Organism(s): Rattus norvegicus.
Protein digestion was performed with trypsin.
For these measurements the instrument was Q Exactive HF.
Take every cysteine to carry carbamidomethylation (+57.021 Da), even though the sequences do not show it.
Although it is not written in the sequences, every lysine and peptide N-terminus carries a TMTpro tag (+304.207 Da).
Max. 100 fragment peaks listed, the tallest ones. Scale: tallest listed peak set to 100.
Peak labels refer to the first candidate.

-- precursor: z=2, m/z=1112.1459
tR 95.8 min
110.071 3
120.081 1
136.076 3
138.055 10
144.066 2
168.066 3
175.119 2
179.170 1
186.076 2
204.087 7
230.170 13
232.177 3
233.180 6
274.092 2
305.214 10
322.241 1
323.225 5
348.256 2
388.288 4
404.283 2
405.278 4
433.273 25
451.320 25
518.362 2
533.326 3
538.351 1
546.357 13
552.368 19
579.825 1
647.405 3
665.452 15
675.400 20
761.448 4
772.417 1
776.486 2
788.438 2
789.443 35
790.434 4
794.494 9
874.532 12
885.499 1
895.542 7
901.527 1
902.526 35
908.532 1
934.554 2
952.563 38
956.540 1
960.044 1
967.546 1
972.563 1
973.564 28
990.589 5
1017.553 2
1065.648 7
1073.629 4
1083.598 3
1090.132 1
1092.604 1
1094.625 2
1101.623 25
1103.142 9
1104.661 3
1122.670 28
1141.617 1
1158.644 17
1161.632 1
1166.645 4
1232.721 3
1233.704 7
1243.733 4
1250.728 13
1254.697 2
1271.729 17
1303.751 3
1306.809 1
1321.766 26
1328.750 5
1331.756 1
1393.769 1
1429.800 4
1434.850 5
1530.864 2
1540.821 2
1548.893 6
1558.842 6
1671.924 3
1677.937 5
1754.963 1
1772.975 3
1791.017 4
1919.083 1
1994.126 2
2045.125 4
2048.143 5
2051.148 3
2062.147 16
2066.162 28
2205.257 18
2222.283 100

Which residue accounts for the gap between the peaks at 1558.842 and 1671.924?
Here the gap is 113.082, a match for leucine or isoleucine (L/I) with its residue mass of 113.084.

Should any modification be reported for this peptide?
Modifications to report: none.

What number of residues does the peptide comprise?
Residues: 15.

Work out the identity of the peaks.
451.32 (y1 +K), 552.37 (y2 +T), 665.45 (y3 +L), 794.49 (y4 +E), 895.54 (y5 +T), 952.56 (y6 +G), 1065.65 (y7 +I), 533.33 (y7(2+)), 1122.67 (y8 +G), 1250.73 (y9 +Q), 1321.77 (y10 +A), 1434.85 (y11 +I), 1548.89 (y12 +N), 1677.94 (y13 +E), 1791.02 (y14 +L), 433.27 (b1 +Q), 546.36 (b2 +L), 675.40 (b3 +E), 789.44 (b4 +N), 902.53 (b5 +I), 973.56 (b6 +A), 1101.62 (b7 +Q), 1158.64 (b8 +G), 1271.73 (b9 +I), 1328.75 (b10 +G), 1429.80 (b11 +T), 1558.84 (b12 +E), 1671.92 (b13 +L), 1772.98 (b14 +T), 776.49 (y4-H2O), 934.55 (y6-H2O), 1104.66 (y8-H2O), 1232.72 (y9-H2O), 1233.70 (y9-NH3), 1303.75 (y10-H2O), 772.42 (b4-NH3), 885.50 (b5-NH3), 956.54 (b6-NH3), 1141.62 (b8-NH3), 1254.70 (b9-NH3), 1540.82 (b12-H2O), 1754.96 (b14-H2O), 405.28 (a1), 518.36 (a2), 647.41 (a3), 761.45 (a4), 874.53 (a5), 1073.63 (a7), 1243.73 (a9), 1103.14 (precursor-H2O(2+)), 305.21 (intact tag)

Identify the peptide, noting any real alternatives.
QLENIAQGIGTELTK
Chance of being right: 99%